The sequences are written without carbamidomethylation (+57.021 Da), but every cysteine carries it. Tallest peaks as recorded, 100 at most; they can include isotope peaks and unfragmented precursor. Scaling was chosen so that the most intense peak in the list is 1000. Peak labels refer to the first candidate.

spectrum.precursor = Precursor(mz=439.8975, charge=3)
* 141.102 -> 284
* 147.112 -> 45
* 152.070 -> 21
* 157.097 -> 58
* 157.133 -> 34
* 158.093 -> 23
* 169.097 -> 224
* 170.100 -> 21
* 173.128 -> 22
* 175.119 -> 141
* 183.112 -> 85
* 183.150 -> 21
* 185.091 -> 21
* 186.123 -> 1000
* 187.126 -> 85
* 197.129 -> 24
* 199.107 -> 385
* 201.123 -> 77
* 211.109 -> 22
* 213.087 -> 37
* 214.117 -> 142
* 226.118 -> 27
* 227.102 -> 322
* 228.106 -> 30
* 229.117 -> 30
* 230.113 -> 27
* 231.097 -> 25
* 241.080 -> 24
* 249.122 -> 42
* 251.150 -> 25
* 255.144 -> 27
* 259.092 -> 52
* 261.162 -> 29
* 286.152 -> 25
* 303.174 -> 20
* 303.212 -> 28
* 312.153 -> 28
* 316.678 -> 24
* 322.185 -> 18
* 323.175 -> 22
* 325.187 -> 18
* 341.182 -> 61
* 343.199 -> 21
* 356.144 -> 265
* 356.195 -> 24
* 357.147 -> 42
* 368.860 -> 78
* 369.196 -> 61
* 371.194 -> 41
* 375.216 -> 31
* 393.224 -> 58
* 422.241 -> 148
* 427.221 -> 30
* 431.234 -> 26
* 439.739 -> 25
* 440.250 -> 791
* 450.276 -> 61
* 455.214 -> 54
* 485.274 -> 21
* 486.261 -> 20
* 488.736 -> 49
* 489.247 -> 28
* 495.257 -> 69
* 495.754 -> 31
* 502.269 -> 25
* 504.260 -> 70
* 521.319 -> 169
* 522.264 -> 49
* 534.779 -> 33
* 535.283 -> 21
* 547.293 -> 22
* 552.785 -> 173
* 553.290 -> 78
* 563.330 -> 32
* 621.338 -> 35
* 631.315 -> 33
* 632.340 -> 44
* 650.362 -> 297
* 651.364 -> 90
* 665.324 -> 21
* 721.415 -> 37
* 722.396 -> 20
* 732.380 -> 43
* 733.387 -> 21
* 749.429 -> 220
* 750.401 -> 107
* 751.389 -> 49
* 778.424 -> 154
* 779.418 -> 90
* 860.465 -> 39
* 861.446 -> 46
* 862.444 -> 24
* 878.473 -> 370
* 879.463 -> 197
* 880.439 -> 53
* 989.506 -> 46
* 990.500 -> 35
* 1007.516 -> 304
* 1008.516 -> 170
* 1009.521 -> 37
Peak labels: 147.112 is y1 +K; 303.212 is y2 +R; 450.276 is y3 +F; 521.319 is y4 +A; 261.162 is y4++; 650.362 is y5 +E; 749.429 is y6 +V; 375.216 is y6++; 878.473 is y7 +E; 1007.516 is y8 +E; 504.260 is y8++; 552.785 is y9++ +P; 368.860 is y9+++; 214.117 is b2 +NV; 632.340 is y5-H2O; 316.678 is y5-H2O++; 860.465 is y7-H2O; 861.446 is y7-NH3; 989.506 is y8-H2O; 495.257 is y8-H2O++; 186.123 is a2; 197.129 is internal VP; 199.107 is internal PE-CO; 201.123 is internal EV-CO; 211.109 is internal EV-H2O; 227.102 is internal PE; 229.117 is internal EV; 231.097 is internal EE-CO; 241.080 is internal EE-H2O; 259.092 is internal EE; 356.144 is internal PEE; 455.214 is internal VPEE; 187.126 is a2 isotope; 228.106 is internal PE isotope; 357.147 is internal PEE isotope; 369.196 is y9+++ isotope; 495.754 is y8-H2O++ isotope; 553.290 is y9++ isotope; 651.364 is y5 isotope; 862.444 is y7-NH3 isotope; 1008.516 is y8 isotope; 1009.521 is y8 2nd isotope
Proposed sequence: NVPEEVEAFRK
Est. probability: 0.99
Mods: none | Molecular formula: C58H92N16O19 | Monoisotopic mass: 1316.6725 Da | Mass error: -1.4 ppm | Matched intensity: 59% | Neutral mass: 1316.671 Da

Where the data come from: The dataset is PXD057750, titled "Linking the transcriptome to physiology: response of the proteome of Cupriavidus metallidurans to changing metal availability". The biological material was derived from Cupriavidus metallidurans CH34. Cupriavidus metallidurans CH34 and its plasmid-free derivative AE104 were challenged with a toxic metal mix or starved of metals with EDTA and compared with untreated controls. Label-free bottom-up proteomics measured the proteome changes after 3 hours (1.5 cell duplications), in soluble and membrane fractions. Recorded for this sample: medium: Tris-buffered mineral salt medium with sodium gluconate. The proteins were cleaved with trypsin. The peptide ions were fragmented by HCD; the mass spectrometer was Orbitrap Exploris 480.